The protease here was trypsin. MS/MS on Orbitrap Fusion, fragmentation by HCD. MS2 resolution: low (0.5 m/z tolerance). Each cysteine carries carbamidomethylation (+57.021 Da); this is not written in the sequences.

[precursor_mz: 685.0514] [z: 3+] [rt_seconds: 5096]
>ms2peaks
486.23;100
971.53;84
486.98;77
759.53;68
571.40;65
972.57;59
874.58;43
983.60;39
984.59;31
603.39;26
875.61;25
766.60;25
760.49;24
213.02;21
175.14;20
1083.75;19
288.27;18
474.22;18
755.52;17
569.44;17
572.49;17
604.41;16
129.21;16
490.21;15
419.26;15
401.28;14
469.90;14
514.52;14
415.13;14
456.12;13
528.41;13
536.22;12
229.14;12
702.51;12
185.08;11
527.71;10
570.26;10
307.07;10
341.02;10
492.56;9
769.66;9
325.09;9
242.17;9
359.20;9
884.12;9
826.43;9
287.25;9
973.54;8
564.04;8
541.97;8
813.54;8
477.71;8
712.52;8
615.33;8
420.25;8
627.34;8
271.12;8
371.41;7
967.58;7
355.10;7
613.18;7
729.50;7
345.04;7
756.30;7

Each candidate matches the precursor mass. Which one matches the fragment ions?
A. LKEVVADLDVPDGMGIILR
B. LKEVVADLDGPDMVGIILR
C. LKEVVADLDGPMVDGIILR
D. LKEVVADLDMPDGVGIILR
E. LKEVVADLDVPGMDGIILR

A
b and y ions matched in the spectrum: 19 for A, 13 for B, 13 for C, 13 for D and 17 for E.

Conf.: 99%
Annotated peaks: 486.23 [y9++], 971.53 [y9], 759.53 [y7], 571.40 [y5], 972.57 [y9 iso1], 874.58 [y8], 983.60 [b9], 984.59 [b9 iso1], 875.61 [y8 iso1], 760.49 [y7 iso1], 175.14 [y1], 288.27 [y2], 755.52 [b7], 569.44 [b5], 572.49 [y5 iso1], 401.28 [y3], 514.52 [y4], 702.51 [y6], 492.56 [b9++], 242.17 [b2], 541.97 [b10++], 371.41 [b3]